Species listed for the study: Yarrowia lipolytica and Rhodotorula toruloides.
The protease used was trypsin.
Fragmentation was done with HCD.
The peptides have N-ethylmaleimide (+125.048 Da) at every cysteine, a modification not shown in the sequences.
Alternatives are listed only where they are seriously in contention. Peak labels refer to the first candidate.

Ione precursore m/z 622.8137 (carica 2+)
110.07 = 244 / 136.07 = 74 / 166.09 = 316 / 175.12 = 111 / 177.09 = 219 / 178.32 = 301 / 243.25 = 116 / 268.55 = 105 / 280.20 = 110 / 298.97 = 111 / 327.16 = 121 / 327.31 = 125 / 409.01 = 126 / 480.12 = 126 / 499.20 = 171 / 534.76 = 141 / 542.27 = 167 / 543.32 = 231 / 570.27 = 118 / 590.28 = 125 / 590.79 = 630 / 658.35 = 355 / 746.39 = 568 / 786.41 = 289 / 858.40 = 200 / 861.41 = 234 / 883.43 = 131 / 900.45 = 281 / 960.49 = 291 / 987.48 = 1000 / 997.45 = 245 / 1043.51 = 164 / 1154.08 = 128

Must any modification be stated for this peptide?
No reportable modification.

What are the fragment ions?
177.09,y2 +AS
543.32,y5 +RPI
658.35,y6 +D
786.41,y7 +Q
900.45,y8 +N
987.48,y9 +S
858.40,b8
542.27,y10-17(2+)
327.16,b4-18

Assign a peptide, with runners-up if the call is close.
1. SGLSNQDRPIAS (0.99)